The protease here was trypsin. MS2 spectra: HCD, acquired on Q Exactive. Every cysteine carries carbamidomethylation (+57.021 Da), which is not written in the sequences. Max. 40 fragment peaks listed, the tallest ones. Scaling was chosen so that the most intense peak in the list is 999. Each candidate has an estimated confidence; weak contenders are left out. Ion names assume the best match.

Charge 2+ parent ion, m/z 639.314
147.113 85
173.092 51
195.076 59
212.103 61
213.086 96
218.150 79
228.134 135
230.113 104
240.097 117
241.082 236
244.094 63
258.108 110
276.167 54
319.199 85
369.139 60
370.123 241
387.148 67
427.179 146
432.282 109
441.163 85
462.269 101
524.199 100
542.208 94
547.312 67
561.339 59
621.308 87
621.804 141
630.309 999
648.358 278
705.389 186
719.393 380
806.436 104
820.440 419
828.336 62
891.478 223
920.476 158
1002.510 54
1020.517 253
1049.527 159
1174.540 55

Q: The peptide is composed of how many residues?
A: It has 12 residues.

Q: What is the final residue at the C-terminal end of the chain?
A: Lysine [K].

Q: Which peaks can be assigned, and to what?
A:
- y1, 147.113
- internal AT, 173.092
- y2, 218.150
- a2, 230.113
- b2-H2O, 240.097
- b2-NH3, 241.082
- b2, 258.108
- y3, 319.199
- b3-H2O, 369.139
- b3-NH3, 370.123
- b3, 387.148
- y4, 432.282
- b4-NH3, 441.163
- b5-NH3, 542.208
- y5, 547.312
- parent-H2O^2+, 630.309
- y6, 648.358
- y7, 719.393
- y8, 820.440
- b8-H2O, 828.336
- y9, 891.478
- y10-H2O, 1002.510
- y10, 1020.517

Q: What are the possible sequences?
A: QEEATATDLTAK
ID confidence: confident, 99%
Looks chimeric with: INENTGSVSVTR (2+, m/z 638.83): b2 228.134, y2 276.167, y4 462.269, y5 561.339, y7 705.389, y8 806.436, y9 920.476, y10 1049.527